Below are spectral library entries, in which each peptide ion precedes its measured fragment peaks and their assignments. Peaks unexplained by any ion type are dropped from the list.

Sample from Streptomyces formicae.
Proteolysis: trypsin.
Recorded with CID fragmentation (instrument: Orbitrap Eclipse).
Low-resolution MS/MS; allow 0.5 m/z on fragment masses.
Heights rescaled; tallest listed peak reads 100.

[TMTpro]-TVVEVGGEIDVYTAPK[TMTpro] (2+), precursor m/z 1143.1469
406.22 (7%) "b1"
451.24 (8%) "y1"
505.27 (9%) "b2"
548.35 (100%) "y2"
549.26 (9%) "y2 iso1"
604.34 (16%) "b3"
619.45 (20%) "y3"
720.46 (17%) "y4"
733.44 (29%) "b4"
734.43 (3%) "b4 iso1"
832.49 (36%) "b5"
833.41 (5%) "b5 iso1"
883.47 (39%) "y5"
884.50 (4%) "y5 iso1"
889.51 (15%) "b6"
946.56 (6%) "b7"
982.60 (23%) "y6"
983.51 (7%) "y6 iso1"
1075.57 (29%) "b8"
1076.52 (5%) "b8 iso1"
1097.56 (18%) "y7"
1098.61 (3%) "y7 iso1"
1188.69 (24%) "b9"
1189.60 (5%) "b9 iso1"
1210.72 (13%) "y8"
1303.67 (48%) "b10"
1304.67 (14%) "b10 iso1"
1339.66 (3%) "y9"
1396.74 (8%) "y10"
1397.74 (3%) "y10 iso1"
1402.74 (54%) "b11"
1403.70 (16%) "b11 iso1"
1435.79 (3%) "y11-H2O"
1453.75 (37%) "y11"
1454.67 (10%) "y11 iso1"
1552.82 (20%) "y12"
1553.71 (6%) "y12 iso1"
1565.78 (38%) "b12"
1566.74 (12%) "b12 iso1"
1648.86 (18%) "b13-H2O"
1649.74 (3%) "b13-H2O iso1"
1663.93 (3%) "y13-H2O"
1666.83 (25%) "b13"
1667.88 (11%) "b13 iso1"
1681.86 (18%) "y13"
1682.85 (4%) "y13 iso1"
1719.88 (45%) "b14-H2O"
1720.86 (18%) "b14-H2O iso1"
1737.87 (49%) "b14"
1738.89 (18%) "b14 iso1"
1780.92 (8%) "y14"
1781.84 (4%) "y14 iso1"
1879.93 (5%) "y15"
P(correct): 0.99

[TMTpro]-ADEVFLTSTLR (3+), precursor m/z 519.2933
288.24 (9%) "y2"
345.71 (7%) "y6 2+"
389.22 (21%) "y3"
419.21 (48%) "y7 2+"
433.68 (60%) "b5 2+"
459.26 (6%) "y4-NH3"
476.26 (47%) "y4"
477.31 (7%) "y4 iso1"
490.26 (100%) "b6 2+"
513.29 (18%) "prec-H2O 3+"
540.82 (70%) "b7 2+"
575.30 (23%) "b8-H2O 2+"
577.30 (83%) "y5"
578.19 (10%) "y5 iso1"
620.32 (32%) "b3"
634.89 (6%) "b9 2+"
672.39 (12%) "y6-H2O"
690.38 (29%) "y6"
691.41 (8%) "y6 iso1"
719.37 (70%) "b4"
720.21 (8%) "b4 iso1"
837.45 (14%) "y7"
838.33 (7%) "y7 iso1"
866.46 (33%) "b5"
867.44 (10%) "b5 iso1"
P(correct): 0.99